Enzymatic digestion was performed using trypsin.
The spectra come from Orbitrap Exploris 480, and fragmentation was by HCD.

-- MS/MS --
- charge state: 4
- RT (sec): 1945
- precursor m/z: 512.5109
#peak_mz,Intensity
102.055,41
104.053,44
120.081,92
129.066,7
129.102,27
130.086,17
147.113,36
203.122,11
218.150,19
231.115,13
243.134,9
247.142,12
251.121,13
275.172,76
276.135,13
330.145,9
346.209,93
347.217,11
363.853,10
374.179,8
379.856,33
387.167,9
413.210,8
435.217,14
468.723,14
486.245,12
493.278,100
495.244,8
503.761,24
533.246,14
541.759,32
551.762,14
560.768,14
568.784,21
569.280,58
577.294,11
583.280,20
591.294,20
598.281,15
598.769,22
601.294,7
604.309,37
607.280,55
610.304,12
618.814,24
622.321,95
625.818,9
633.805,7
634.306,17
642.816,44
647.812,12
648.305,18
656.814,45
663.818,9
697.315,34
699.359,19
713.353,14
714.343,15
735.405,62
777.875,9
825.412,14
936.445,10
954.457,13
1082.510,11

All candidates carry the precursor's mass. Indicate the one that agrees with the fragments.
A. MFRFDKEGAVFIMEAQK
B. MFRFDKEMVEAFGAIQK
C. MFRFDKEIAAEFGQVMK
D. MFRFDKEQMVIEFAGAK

D (MFRFDKEQMVIEFAGAK).

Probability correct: 99%
Annotation:
- y(1), 147.113
- y(2), 218.150
- y(3), 275.172
- y(4), 346.209
- y(5), 493.278
- y(5)++, 247.142
- y(6), 622.321
- y(7), 735.405
- b(3), 435.217
- b(5), 697.315
- b(6), 825.412
- b(6)++, 413.210
- b(7), 954.457
- b(8), 1082.510
- b(8)++, 541.759
- b(9)++, 607.280
- b(10)++, 656.814
- b(11)++, 713.353
- b(12)++, 777.875
- b(16)+++, 634.306
- y(1)-H2O, 129.102
- y(1)-NH3, 130.086
- y(6)-H2O, 604.309
- b(7)-H2O, 936.445
- b(7)-H2O++, 468.723
- b(8)-NH3++, 533.246
- b(9)-NH3++, 598.769
- b(10)-H2O++, 647.812
- b(10)-NH3++, 648.305
- a(2), 251.121
- internal AG, 129.066
- internal MV-CO, 203.122
- internal MV, 231.115
- internal IE, 243.134
- internal FAG, 276.135
- Imm-E, 102.055
- Imm-M, 104.053
- Imm-F, 120.081